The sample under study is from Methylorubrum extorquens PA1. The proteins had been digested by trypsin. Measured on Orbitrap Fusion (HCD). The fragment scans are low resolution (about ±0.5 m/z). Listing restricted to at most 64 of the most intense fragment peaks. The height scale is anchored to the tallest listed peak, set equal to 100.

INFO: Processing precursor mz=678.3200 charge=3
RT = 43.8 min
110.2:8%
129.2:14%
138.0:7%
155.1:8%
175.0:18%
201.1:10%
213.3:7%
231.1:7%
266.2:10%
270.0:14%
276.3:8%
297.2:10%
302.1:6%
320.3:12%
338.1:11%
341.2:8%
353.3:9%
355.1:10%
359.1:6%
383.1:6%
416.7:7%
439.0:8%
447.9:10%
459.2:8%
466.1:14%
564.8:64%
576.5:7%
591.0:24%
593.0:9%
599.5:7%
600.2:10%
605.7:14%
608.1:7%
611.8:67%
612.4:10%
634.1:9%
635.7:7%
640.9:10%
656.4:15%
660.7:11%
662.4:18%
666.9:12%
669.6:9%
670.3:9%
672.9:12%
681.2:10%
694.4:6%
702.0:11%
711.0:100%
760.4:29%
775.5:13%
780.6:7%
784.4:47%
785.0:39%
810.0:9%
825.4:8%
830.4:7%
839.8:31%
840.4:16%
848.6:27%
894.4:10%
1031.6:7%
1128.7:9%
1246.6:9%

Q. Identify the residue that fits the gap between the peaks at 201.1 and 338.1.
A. The distance between the peaks is 137.0, which fits the residue mass of histidine (H), 137.1.

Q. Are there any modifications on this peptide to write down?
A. Negative.

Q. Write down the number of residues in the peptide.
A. 18 amino acid residues.

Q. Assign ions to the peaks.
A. y1 (175.0); y4 (593.0); y4++ (297.2); y6++ (383.1); y7 (894.4); y11++ (634.1); y12++ (662.4); y13++ (711.0); y14++ (784.4); y15++ (848.6); y16+++ (611.8); y17+++ (640.9); b2 (201.1); b3 (338.1); b4 (466.1); y13-H2O++ (702.0); y14-H2O++ (775.5); y10++ or y16-H2O+++ (605.7); y15-H2O++ or y15-NH3++ (839.8); imm. H (110.2)

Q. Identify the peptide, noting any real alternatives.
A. LSHQFPGGSIDEGDFRDR - 99%

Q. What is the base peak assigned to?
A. The peak at m/z 711.0 is the ion y13++, which here means the last 13 residues (PGGSIDEGDFRDR), charge 2+.

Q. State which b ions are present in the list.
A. b2, b3 and b4.

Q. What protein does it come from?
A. C4-dicarboxylate ABC transporter (dctP, A0A1S1P477), residues 34 to 51.

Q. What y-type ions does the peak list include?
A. y1, y4, y6, y7, y11, y12, y13, y14, y15, y16 and y17.